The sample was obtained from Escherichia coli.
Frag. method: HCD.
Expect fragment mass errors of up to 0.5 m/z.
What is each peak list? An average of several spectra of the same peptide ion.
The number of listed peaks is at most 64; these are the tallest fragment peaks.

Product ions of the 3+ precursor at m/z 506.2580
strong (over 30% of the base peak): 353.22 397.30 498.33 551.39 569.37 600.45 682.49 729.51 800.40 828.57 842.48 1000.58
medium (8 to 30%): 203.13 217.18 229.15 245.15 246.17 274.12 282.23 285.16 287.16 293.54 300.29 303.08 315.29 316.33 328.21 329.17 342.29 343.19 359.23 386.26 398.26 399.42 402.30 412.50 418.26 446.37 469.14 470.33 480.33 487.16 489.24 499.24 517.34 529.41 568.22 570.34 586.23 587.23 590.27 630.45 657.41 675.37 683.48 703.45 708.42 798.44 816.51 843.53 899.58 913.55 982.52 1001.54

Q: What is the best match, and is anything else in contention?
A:
- AMASGVSAC(+57.02)L(+6.02)ATPFK [99%]

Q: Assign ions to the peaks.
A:
203.13  b2
246.17  a3
274.12  b3
282.23  y5^2
343.19  b4-H2O
418.26  b5
517.34  b6
675.37  b8
682.49  y6
683.48  y6+i
842.48  y7
843.53  y7+i
913.55  y8
1000.58  y9
1001.54  y9+i